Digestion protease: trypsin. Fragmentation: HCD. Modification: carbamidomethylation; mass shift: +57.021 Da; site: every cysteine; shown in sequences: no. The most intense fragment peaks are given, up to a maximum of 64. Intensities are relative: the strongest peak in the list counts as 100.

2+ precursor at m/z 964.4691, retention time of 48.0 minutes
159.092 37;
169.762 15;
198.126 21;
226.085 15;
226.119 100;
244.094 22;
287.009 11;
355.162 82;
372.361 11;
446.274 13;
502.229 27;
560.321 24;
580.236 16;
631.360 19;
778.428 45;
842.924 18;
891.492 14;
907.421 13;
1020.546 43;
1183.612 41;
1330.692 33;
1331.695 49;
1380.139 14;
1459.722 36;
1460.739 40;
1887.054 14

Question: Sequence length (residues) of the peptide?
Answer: Number of residues: 15.

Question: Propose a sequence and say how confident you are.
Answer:
- ENPQEFYEIFANWLK 99%

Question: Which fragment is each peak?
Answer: y3 +WLK at 446.274, y4 +N at 560.321, y5 +A at 631.360, y6 +F at 778.428, y7 +I at 891.492, y8 +E at 1020.546, y9 +Y at 1183.612, y10 +F at 1330.692, y11 +E at 1459.722, y13++ +PQ at 842.924, b2 +EN at 244.094, b2-H2O at 226.085, b5-H2O at 580.236, internal-PQ-CO at 198.126, internal-PQ at 226.119, internal-PQE at 355.162, internal-PQEF at 502.229, Imm-W at 159.092, y10 isotope at 1331.695

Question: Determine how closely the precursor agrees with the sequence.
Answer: A theoretical m/z of 964.4649 puts the error at +4.4 ppm.

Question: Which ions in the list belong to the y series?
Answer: y3, y4, y5, y6, y7, y8, y9, y10, y11 and y13.